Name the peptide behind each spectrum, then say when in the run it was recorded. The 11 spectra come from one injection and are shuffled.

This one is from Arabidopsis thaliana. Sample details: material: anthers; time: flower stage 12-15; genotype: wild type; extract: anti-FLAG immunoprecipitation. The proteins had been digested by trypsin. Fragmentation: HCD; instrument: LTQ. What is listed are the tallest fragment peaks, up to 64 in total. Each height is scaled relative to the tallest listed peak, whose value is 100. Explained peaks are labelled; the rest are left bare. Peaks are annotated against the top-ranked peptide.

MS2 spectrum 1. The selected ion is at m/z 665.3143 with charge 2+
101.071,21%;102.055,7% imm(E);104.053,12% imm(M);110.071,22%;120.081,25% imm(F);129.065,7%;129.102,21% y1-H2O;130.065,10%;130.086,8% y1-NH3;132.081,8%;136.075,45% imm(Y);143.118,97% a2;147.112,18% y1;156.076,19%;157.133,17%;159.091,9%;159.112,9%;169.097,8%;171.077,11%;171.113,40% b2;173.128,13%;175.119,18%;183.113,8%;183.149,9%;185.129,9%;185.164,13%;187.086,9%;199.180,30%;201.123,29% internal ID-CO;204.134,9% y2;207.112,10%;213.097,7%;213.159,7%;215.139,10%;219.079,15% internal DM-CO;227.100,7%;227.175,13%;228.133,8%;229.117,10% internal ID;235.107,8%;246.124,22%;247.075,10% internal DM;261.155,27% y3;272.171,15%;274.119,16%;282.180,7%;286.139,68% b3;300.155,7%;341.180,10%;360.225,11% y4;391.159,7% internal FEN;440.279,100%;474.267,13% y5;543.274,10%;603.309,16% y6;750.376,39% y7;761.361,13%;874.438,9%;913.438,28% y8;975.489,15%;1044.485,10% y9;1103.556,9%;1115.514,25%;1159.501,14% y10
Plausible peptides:
1. GIDMYFENVGGK: 99%
RT (min): 40.0

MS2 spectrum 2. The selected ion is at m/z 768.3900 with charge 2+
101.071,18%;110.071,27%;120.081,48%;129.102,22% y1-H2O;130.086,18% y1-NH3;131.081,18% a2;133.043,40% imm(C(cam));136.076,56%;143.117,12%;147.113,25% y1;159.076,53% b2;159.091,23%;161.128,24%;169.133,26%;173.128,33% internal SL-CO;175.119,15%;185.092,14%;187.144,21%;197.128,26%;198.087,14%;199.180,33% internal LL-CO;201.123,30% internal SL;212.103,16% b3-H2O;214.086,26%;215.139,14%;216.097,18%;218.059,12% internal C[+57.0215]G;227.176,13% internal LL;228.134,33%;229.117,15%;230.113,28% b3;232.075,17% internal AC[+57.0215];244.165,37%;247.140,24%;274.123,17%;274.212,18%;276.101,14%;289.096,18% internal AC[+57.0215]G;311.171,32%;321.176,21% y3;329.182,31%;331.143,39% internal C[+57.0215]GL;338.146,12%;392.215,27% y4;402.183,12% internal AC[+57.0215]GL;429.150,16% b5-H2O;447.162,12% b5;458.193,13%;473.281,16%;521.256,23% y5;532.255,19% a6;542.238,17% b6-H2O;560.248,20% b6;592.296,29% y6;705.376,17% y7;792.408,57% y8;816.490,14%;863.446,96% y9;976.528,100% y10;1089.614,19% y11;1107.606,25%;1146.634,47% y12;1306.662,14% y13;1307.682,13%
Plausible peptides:
1. SAAC[+57.0215]GLLASLAEASSK: 99%
RT (min): 49.9

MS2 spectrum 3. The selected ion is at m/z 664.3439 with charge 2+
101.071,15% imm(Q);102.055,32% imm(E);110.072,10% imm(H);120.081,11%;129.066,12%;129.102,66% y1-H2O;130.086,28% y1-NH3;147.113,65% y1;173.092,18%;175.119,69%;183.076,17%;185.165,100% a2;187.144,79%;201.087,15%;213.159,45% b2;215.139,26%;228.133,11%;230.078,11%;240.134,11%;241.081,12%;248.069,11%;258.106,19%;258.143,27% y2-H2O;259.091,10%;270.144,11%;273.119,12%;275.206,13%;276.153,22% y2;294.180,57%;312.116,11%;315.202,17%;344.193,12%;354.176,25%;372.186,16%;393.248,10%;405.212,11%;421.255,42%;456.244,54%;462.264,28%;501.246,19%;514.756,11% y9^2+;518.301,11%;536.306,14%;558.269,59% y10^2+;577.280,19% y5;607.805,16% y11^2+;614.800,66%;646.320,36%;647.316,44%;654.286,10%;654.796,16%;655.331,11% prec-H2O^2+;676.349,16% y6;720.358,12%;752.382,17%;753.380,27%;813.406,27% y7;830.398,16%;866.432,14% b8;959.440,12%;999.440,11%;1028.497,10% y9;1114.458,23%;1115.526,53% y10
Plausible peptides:
1. LVSSQHVDSVEK: 99%
RT (min): 9.1

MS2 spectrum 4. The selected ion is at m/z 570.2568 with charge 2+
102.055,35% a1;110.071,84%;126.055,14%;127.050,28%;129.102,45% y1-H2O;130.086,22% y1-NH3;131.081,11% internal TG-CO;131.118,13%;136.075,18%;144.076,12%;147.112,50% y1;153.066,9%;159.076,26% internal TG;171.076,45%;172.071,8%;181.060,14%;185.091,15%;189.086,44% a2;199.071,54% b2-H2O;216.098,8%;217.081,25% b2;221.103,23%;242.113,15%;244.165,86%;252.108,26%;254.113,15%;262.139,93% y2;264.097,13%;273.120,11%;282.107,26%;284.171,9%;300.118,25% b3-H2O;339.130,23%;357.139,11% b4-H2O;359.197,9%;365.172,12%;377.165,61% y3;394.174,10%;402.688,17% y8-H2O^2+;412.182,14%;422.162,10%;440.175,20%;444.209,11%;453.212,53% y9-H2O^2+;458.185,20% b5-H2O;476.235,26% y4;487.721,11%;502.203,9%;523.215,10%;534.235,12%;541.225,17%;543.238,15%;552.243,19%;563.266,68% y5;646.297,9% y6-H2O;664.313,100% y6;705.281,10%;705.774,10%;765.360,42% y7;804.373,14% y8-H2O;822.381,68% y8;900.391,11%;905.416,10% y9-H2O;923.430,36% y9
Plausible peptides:
1. ESTGTTSVDDK: 99%
RT (min): 7.1

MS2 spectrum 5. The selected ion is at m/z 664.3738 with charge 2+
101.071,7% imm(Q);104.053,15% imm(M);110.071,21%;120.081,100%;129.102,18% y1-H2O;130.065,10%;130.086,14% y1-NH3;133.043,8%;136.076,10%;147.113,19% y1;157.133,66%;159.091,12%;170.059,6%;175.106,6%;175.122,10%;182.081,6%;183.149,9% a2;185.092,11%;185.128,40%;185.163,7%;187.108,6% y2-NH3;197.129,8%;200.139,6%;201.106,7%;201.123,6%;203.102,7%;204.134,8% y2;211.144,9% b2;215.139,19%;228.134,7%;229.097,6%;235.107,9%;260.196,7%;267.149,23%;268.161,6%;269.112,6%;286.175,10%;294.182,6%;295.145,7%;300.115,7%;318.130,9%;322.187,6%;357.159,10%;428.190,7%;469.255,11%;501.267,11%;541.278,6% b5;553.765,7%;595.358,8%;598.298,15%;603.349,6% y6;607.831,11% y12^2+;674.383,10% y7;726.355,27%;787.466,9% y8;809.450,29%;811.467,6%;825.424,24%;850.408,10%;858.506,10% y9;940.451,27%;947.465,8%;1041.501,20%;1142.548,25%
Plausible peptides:
1. IPMQAIASALQGK: 99%
RT (min): 49.1

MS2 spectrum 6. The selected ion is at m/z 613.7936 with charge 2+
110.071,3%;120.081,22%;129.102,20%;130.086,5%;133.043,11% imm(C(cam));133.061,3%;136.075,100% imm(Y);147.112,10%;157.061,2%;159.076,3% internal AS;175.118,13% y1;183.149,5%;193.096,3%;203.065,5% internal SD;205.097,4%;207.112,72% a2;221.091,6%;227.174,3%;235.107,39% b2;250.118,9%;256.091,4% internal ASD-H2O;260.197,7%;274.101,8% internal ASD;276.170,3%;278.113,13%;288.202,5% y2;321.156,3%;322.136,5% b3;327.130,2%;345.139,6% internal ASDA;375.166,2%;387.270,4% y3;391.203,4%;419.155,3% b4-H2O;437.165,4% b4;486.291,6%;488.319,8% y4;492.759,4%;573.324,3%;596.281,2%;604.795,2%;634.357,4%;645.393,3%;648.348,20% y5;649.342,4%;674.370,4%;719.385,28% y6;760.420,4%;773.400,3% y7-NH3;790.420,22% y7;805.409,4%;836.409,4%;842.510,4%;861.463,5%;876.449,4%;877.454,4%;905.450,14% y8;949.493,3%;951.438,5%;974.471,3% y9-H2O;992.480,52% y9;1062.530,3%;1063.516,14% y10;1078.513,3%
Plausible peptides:
1. YASDAAC[+57.0215]TVLR: 99%
RT (min): 19.5

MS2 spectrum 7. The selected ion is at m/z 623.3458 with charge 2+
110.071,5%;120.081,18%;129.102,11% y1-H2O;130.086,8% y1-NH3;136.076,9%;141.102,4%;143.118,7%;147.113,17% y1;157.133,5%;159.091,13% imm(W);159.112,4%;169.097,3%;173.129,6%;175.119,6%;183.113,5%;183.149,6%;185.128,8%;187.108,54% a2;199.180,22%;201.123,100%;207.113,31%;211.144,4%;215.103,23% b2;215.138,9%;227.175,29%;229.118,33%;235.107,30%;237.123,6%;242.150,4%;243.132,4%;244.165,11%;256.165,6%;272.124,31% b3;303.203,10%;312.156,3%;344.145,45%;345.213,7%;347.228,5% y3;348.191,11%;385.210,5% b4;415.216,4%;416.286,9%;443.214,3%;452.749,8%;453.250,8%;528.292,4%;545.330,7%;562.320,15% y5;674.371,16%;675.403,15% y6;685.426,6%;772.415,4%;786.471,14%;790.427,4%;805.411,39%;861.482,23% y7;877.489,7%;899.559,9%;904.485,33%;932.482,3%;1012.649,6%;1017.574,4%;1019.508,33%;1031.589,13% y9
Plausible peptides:
1. DVGLWLSQSIK: 99%
Looks chimeric with: DLDVMEELGVK, 2+, precursor 624.31. Ions: 229.12 = b2, 303.20 = y3, 344.15 = b3, 416.29 = y4, 443.21 = b4, 545.33 = y5, 674.37 = y6, 805.41 = y7, 904.49 = y8, 1019.51 = y9
RT (min): 49.2

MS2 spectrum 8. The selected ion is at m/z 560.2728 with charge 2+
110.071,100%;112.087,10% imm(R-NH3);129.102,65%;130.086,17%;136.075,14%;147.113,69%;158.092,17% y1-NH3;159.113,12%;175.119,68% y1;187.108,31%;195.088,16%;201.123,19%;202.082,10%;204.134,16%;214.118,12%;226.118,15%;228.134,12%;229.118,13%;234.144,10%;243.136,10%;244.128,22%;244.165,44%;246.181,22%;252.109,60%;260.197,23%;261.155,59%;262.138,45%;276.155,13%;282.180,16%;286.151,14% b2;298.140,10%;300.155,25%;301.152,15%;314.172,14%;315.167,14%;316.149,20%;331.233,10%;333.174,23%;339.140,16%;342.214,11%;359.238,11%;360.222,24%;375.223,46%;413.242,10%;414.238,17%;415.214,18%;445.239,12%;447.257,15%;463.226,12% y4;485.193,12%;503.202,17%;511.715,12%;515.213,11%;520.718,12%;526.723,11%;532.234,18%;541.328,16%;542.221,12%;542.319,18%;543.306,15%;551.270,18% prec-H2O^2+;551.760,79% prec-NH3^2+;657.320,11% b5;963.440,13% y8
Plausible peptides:
1. REELENSSR: 99%
RT (min): 6.5

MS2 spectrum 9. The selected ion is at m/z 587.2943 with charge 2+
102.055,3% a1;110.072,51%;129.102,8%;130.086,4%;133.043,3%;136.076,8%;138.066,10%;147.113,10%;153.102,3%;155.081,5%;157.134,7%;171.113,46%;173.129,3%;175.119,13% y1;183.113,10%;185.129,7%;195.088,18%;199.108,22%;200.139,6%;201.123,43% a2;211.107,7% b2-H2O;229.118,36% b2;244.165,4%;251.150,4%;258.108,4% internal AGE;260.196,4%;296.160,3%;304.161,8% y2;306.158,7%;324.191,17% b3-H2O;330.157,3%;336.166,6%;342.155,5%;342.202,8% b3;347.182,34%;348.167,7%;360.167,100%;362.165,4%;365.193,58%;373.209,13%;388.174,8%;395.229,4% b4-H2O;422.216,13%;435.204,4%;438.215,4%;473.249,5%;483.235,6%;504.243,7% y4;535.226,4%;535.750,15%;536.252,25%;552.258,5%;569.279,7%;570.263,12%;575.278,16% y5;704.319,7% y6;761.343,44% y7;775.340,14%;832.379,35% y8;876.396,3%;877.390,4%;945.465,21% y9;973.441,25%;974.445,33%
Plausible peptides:
1. EVLAGEAAEER: 99%
Looks chimeric with: TPPTPQDEMR, 2+, precursor 586.27. Ions: 199.11 = b2, 296.16 = b3, 306.16 = y2, 435.20 = y3, 775.34 = y6, 973.44 = y8
RT (min): 13.3

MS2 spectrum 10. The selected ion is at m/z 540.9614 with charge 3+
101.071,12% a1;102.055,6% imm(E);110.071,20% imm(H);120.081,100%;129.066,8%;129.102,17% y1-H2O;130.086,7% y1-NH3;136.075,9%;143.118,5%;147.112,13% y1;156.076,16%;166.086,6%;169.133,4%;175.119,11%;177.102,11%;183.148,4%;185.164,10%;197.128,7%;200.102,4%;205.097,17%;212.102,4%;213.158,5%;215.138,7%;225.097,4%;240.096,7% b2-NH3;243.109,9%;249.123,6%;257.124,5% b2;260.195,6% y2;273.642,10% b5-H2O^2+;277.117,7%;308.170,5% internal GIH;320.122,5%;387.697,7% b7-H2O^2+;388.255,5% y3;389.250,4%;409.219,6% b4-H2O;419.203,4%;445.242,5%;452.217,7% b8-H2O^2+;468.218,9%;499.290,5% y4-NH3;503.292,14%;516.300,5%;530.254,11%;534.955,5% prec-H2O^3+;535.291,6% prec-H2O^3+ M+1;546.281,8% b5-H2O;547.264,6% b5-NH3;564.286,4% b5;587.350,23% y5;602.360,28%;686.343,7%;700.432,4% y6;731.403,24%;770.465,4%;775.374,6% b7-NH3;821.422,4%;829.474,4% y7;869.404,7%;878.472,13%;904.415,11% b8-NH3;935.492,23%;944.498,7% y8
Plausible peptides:
1. QQGIHIDEIAQQLK: 99%
RT (min): 38.6

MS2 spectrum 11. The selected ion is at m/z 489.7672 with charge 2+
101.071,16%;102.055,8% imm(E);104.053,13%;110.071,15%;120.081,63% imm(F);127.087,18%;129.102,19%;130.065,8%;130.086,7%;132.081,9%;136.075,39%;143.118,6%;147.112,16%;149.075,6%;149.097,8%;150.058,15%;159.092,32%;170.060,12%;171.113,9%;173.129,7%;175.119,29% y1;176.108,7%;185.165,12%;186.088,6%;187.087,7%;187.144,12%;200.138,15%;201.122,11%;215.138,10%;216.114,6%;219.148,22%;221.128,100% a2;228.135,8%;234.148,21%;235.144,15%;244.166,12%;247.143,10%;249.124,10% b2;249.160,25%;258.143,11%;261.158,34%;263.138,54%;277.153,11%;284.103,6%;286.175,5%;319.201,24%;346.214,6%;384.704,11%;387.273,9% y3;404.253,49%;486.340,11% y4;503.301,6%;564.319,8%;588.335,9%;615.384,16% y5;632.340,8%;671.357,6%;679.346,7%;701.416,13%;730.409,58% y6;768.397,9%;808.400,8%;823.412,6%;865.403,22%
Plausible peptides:
1. TFDEVVLR: 99%
RT (min): 29.3